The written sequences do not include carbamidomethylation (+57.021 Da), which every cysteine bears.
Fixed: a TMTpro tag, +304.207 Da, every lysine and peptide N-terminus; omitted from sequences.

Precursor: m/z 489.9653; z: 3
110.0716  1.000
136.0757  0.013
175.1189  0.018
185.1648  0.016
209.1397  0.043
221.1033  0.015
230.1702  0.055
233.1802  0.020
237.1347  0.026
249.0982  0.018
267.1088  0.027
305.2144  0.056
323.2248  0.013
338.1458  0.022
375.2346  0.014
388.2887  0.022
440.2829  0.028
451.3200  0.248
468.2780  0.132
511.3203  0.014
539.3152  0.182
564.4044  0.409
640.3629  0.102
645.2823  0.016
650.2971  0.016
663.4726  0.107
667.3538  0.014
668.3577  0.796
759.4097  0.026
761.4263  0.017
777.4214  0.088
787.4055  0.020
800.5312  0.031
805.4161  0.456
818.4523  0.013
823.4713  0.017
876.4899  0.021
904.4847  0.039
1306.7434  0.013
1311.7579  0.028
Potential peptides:
#1 YAEHVLK 99%
Molecular formula: C56[13C]14H112N12[15N]4O17
Theoretical neutral mass: 1466.8742 Da
Mass error: -0.1 ppm
Share of listed intensity explained: 92%
Bond coverage: 6 of 6
From protein: Haloacid dehalogenase-like hydrolase domain-containing 5 (HDHD5, A0A9F2RAV0)
Neutral mass: 1466.874 Da
Stretches of unproven order: none
Assignments: 110.0716 = Imm-H, 668.3577 = b(3), 805.4161 = b(4), 564.4044 = y(2), 451.3200 = y(1), 539.3152 = b(2), 468.2780 = b(1), 663.4726 = y(3), 640.3629 = a(3), 777.4214 = a(4), 305.2144 = cleaved tag, 209.1397 = int HV-CO, 904.4847 = b(5), 800.5312 = y(4), 440.2829 = a(1), 267.1088 = int EH, 237.1347 = int HV, 338.1458 = int AEH, 876.4899 = a(5), 787.4055 = b(4)-H2O, 249.0982 = int EH-H2O, 511.3203 = a(2), 136.0757 = Imm-Y

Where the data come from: Source species: Python bivittatus. The sample was digested using trypsin. The mass spectrometer used for acquisition was Q Exactive HF-X. Fragment m/z values are singly charged equivalents where a charge could be assigned, and as recorded otherwise.